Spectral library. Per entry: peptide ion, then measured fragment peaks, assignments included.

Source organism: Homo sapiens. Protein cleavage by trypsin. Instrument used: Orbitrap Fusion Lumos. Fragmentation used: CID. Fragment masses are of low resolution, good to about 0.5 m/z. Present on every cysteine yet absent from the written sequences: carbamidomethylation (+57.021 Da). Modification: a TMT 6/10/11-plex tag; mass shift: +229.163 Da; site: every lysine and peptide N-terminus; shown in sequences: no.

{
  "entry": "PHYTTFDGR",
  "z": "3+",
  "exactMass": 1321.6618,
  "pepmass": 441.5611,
  "ions": [[136.02,13,"imm. Y"],[158.05,10,"y(1)-NH3+"],[175.09,15,"y(1)+"],[218.68,13],[230.20,11],[232.37,69],[314.32,32,"b(3)++"],[321.15,8],[331.31,10],[341.68,7],[342.71,9],[347.22,10,"y(3)+"],[348.37,5],[355.84,18,"b(4)-H2O++"],[364.75,51,"b(4)++"],[376.32,6],[393.24,7],[397.34,19],[406.34,19,"b(5)-H2O++"],[408.21,5],[409.63,13],[412.30,14],[415.39,13,"b(5)++"],[416.42,6],[419.70,28],[421.12,40],[423.70,5],[426.41,7],[427.13,7],[429.77,83],[432.57,37],[435.67,99,"prec-H2O+++"],[464.28,73,"b(2)+"],[465.56,15],[494.25,22,"y(4)+"],[495.26,4,"y(4)+ iso1"],[501.46,5],[519.11,7],[525.22,5],[527.31,6],[537.24,26,"b(7)-H2O++"],[537.96,13],[545.28,24],[546.41,100,"b(7)++"],[552.35,6],[560.75,5],[574.84,9,"b(8)++"],[582.86,5],[583.63,9],[584.70,8],[595.27,42,"y(5)+"],[596.33,12,"y(5)+ iso1"],[627.24,8,"b(3)+"],[653.39,9],[680.28,5],[690.28,9],[696.30,36,"y(6)+"],[697.42,11,"y(6)+ iso1"],[708.36,15],[724.31,11],[725.34,16],[726.37,10],[727.45,6],[728.31,15,"b(4)+"]]
}
Conf.: confident, 99%

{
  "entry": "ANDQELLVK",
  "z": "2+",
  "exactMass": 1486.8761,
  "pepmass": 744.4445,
  "ions": [[230.12,16],[301.18,13,"b(1)+"],[329.24,8],[376.30,52,"y(1)+"],[400.30,8],[475.28,26,"y(2)+"],[529.59,17],[530.31,100,"b(3)+"],[531.30,8,"b(3)+ iso1"],[560.89,12],[563.49,18],[588.31,23,"y(3)+"],[640.27,7,"b(4)-H2O+"],[645.29,7],[654.12,18],[655.36,11],[657.20,10],[658.27,24,"b(4)+"],[659.37,9,"b(4)+ iso1"],[687.70,7],[699.77,14],[701.46,27,"y(4)+"],[708.49,8],[711.29,11],[712.62,29],[713.90,7],[717.89,9],[722.10,22],[722.87,8],[723.58,19],[726.60,24],[729.44,14],[731.59,9],[732.83,12],[735.34,58,"prec-H2O++"],[736.06,55],[759.41,9,"a(5)+"],[771.35,9],[772.32,8],[787.42,28,"b(5)+"],[829.34,8],[830.57,21,"y(5)+"],[900.45,26,"b(6)+"],[936.48,7],[937.53,9],[940.54,9],[941.61,18,"y(6)-NH3+"],[958.75,80,"y(6)+"],[1013.55,41,"b(7)+"],[1037.41,8],[1038.17,20],[1039.50,11],[1112.51,41,"b(8)+"],[1113.45,14,"b(8)+ iso1"],[1130.72,8],[1156.56,9],[1187.92,17],[1258.75,9],[1313.63,8],[1330.72,55],[1331.65,17],[1332.60,13],[1333.74,19],[1359.61,26]]
}
Conf.: confident, 99%

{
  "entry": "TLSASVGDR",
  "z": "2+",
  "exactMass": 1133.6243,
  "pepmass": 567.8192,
  "ions": [[175.08,16,"y(1)+"],[230.21,16],[330.15,11,"y(3)-NH3+"],[331.22,13,"b(1)+"],[376.38,12],[377.40,6],[402.22,29],[436.07,7],[442.80,5],[444.31,13,"b(2)+"],[470.26,6],[475.43,6],[484.25,11],[484.96,16],[505.34,6],[506.35,5],[519.30,8],[523.89,11],[527.17,5],[530.99,41],[532.49,10],[533.58,5],[535.90,31],[536.81,15],[537.83,5],[541.35,20],[543.93,7],[545.97,56],[550.32,25],[552.84,13],[555.81,19],[556.81,8],[558.87,100,"prec-H2O++"],[561.76,20],[598.88,7],[602.27,15,"b(4)+"],[604.27,9,"y(6)+"],[618.41,5],[620.32,16],[621.37,11],[642.16,8],[671.24,8],[689.30,25,"b(5)+"],[691.32,16,"y(7)+"],[704.16,7],[733.41,31],[734.54,11],[759.45,6],[760.55,5],[770.44,11,"b(6)-H2O+"],[772.33,6],[773.58,7],[788.43,14,"b(6)+"],[804.42,20,"y(8)+"],[845.48,8,"b(7)+"],[905.47,15],[942.64,5],[960.49,69,"b(8)+"],[961.56,7,"b(8)+ iso1"],[976.55,18],[977.56,22],[978.50,20],[979.52,23],[980.57,19]]
}
Conf.: confident, 99%